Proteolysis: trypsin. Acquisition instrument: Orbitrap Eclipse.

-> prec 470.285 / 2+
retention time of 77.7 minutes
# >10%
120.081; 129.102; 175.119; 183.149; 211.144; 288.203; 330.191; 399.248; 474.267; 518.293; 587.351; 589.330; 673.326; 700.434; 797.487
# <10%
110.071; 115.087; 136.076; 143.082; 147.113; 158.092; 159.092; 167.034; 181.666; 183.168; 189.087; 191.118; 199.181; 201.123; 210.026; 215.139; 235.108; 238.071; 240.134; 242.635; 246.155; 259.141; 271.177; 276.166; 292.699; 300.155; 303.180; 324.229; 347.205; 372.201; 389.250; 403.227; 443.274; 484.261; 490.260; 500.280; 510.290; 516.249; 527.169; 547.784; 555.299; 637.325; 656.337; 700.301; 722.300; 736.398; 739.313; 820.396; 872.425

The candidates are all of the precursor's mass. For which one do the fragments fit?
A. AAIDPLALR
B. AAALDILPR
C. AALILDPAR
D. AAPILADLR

D: AAPILADLR. b and y ions matched to peaks: 5 for A, 4 for B, 5 for C and 10 for D.

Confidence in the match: high, 99%
Matched peaks:
115.087  a2
143.082  b2
158.092  y1-17
175.119  y1
183.149  int(PI-28)
211.144  int(PI)
240.134  b3
271.177  y2-17
288.203  y2
300.155  int(LAD)
324.229  int(PIL)
399.248  y7^2
403.227  y3
474.267  y4
510.290  int(PILAD)
587.351  y5
700.434  y6
797.487  y7
Probably co-isolated: RGASVSDFAEITR/3 at m/z 470.24, with y2 276.166, b4 372.201, y3 389.250, y4 518.293, y5 589.330, b7 673.326, y6 736.398, b8 820.396